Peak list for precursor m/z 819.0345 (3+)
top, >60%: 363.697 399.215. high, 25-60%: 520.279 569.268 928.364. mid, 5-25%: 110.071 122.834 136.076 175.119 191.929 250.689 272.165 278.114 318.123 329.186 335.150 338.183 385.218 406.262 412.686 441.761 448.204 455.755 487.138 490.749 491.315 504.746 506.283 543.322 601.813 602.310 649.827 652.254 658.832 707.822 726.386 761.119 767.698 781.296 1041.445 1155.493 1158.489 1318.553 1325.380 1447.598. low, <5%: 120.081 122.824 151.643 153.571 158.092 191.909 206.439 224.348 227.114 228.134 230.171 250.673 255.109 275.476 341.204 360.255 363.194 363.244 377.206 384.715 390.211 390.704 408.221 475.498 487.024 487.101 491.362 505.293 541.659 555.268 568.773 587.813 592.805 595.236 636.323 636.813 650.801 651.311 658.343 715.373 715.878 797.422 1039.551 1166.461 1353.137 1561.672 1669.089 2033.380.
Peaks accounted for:
110.071 → imm. H
120.081 → imm. F
136.076 → imm. Y
158.092 → y1-NH3
175.119 → y1
228.134 → internal NI
272.165 → b2++
278.114 → internal YN
318.123 → y2-NH3
329.186 → b3++
335.150 → y2
363.697 → b4-H3PO4++
399.215 → b5-H3PO4++
406.262 → b1
412.686 → b4++
448.204 → b5++
455.755 → b6-H3PO4++
504.746 → b6++
520.279 → b7-H3PO4++
543.322 → b2
569.268 → b7++
595.236 → y4
601.813 → b8-H3PO4++
602.310 → b8-H3PO4++ isotope
650.801 → b8++
652.254 → y5
658.832 → b9-H3PO4++
707.822 → b9++
715.373 → b10-H3PO4++
715.878 → b10-H3PO4++ isotope
726.386 → b4-H3PO4
781.296 → y6
797.422 → b5-H3PO4
928.364 → y7
1039.551 → b7-H3PO4
1041.445 → y8
1155.493 → y9
1318.553 → y10
1447.598 → y11
Rank 1: [TMTpro]-THNS[Phospho]ALEYNIFEGMEC[Carbamidomethyl]R
Certainty: firm
Chemical formula: C95[13C]7H157N26[15N]2O36PS2
Monoisotopic mass: 2454.0670 Da
Precursor error: +6.0 ppm
Backbone bonds with an ion: 15 of 16
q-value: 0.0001
From protein: Dihydropyrimidinase-related protein 2 (Dpysl2, O08553)
Residues: 424-440
Taxon: Mus musculus
Neutral mass: 2454.082 Da
Residues the ladder does not order: M14-E15

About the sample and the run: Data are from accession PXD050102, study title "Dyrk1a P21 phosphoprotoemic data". This sample is of Mus musculus origin. Conditions of this sample: material: whole brain; time: postnatal day 21; extract: phosphopeptide immunoaffinity enrichment. Digestion: trypsin. Instrument: Orbitrap Fusion; fragmentation: HCD.